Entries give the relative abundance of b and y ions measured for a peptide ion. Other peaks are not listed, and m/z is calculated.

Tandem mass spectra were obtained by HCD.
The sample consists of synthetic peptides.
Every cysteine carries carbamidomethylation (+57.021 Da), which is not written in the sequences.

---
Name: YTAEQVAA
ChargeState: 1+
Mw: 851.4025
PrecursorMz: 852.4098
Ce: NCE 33
m_z: [161.092,265.118,336.155,465.198,593.257,692.325]
h: [20,67,30,100,95,53]
label: ["y2","b2","b3","b4","b5","b6"]

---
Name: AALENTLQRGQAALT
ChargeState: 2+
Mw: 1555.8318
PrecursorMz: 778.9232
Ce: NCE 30
m_z: [120.066,143.081,233.150,256.166,304.187,375.224,385.208,499.251,503.282,527.786,560.304,591.815,600.299,627.333,662.852,713.383,716.405,719.394,841.441,844.464,957.548,997.543,1054.564,1058.595,1172.638,1182.623,1253.660,1301.681,1324.697,1414.765,1437.781]
h: [8,18,40,54,3,4,23,10,1,11,2,83,12,100,17,4,21,1,4,23,23,16,10,17,32,29,21,16,39,3,1]
label: ["y1","b2","y2","b3","y3","y4","b4","b5","y5","b10^2","y6","b11^2","b6","b12^2","b13^2","b7","y7","b14^2","b8","y8","y9","b9","b10","y10","y11","b11","b12","y12","b13","y13","b14"]

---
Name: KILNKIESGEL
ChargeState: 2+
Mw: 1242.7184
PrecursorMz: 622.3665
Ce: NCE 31
m_z: [132.102,242.186,261.145,318.166,355.270,405.198,420.271,463.787,469.313,492.298,556.819,597.408,647.325,710.492,775.420,839.535,889.463,926.567,983.588,1002.547,1112.631,1115.631]
h: [33,36,5,8,28,15,5,8,36,15,92,23,10,18,18,31,41,13,18,100,18,31]
label: ["y1","b2","y2","y3","b3","y4","b7^2","b8^2","b4","b9^2","b10^2","b5","y6","b6","y7","b7","y8","b8","b9","y9","b10","y10"]

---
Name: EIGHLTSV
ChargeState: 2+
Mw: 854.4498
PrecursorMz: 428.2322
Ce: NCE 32
m_z: [118.086,205.118,243.134,306.166,437.214,550.298,613.330,651.346,726.414,738.378]
h: [100,74,3,3,21,13,13,8,2,3]
label: ["y1","y2","b2","y3","b4","b5","y6","b6","y7","b7"]

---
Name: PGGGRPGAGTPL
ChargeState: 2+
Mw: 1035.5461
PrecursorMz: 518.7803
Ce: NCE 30
m_z: [155.081,229.155,325.672,330.202,354.183,404.707,425.226,453.233,612.335,650.337,707.358,808.406,882.479,939.501]
h: [4,100,1,2,2,13,6,7,2,2,6,57,7,17]
label: ["b2","y2","b8^2","y3","b9^2","b10^2","b5","b11^2","y7","b8","b9","b10","y10","y11"]

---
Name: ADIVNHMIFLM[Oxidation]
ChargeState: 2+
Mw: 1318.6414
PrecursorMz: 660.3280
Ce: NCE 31
m_z: [166.053,187.071,279.137,300.155,399.224,426.206,513.267,567.296,650.326,781.366,807.389,894.450,921.432,1020.501,1041.519,1154.603]
h: [100,4,50,9,2,17,2,2,19,35,2,43,3,5,36,11]
label: ["y1","b2","y2","b3","b4","y3","b5","y9^2","b6","b7","y6","b8","y7","y8","b9","b10"]